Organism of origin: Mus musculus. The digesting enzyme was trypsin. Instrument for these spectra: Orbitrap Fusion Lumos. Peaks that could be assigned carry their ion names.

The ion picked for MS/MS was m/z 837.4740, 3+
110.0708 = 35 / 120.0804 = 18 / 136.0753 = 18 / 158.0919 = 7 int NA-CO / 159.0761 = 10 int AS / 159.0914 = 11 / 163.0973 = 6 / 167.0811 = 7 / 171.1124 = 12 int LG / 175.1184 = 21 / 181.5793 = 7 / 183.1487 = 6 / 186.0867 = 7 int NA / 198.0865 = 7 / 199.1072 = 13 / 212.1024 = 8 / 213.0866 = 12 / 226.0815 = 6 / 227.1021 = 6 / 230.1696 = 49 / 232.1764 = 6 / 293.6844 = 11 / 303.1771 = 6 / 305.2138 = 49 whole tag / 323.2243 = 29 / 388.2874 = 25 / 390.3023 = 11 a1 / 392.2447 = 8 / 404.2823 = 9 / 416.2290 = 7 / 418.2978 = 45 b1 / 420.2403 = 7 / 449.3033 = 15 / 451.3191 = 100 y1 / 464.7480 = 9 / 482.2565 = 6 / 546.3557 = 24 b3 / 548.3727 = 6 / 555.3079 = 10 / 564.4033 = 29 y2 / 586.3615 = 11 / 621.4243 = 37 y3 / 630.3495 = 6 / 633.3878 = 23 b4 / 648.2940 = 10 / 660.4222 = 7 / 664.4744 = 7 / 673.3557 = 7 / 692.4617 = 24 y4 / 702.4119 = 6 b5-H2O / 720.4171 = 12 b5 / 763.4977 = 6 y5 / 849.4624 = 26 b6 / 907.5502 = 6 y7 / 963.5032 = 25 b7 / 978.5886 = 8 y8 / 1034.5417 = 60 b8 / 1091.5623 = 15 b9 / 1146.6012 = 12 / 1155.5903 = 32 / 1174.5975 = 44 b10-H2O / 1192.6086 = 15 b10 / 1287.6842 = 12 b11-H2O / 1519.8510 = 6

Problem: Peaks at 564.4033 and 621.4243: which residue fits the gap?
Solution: The match is glycine (G): gap 57.0210, residue mass 57.0215.

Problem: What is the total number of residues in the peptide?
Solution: It has 22 residues.

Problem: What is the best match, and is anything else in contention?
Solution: (tmtpro)-LGASSENAGTLGAVAGSAAGLK(tmtpro)
Estimated confidence: 0.99

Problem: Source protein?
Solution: Multifunctional protein CAD (Cad, B2RQC6), residues 1535 to 1556.

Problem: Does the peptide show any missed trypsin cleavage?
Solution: No.